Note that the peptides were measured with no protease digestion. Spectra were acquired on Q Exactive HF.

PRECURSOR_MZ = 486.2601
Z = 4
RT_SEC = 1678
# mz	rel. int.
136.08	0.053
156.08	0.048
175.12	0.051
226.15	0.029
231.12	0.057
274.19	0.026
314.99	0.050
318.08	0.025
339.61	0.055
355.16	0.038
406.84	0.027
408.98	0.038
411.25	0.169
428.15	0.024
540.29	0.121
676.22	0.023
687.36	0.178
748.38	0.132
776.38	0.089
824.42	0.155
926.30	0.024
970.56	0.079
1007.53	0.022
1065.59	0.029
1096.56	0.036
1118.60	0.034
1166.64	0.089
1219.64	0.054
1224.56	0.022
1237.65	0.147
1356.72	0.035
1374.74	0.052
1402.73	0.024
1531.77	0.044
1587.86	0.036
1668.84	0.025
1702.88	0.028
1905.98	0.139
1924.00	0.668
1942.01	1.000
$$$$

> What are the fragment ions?
m/z 175.12: y1
m/z 274.19: y2
m/z 411.25: y3
m/z 540.29: y4
m/z 687.36: y5
m/z 824.42: y6
m/z 1065.59: y8
m/z 1166.64: y9
m/z 1587.86: y12
m/z 1702.88: y13
m/z 355.16: b3
m/z 776.38: b6
m/z 1118.60: b9
m/z 1402.73: b11
m/z 1531.77: b12
m/z 1668.84: b13
m/z 1237.65: b10-H2O
m/z 748.38: a6
m/z 1374.74: a11
m/z 1942.01: p

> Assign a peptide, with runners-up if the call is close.
(pyro)-QKDRQHTLKHFEHVR (almost certain)

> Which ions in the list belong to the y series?
y1, y2, y3, y4, y5, y6, y8, y9, y12 and y13.

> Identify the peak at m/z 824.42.
The ion y6 gives the peak at m/z 824.42; it corresponds to the last 6 residues (HFEHVR), charge 1+.

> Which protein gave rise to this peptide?
Amyloid-beta precursor protein (APP, P05067, Homo sapiens), residues 502 to 516.

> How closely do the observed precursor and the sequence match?
Referenced to the computed m/z of 486.2593, the error is +1.6 ppm.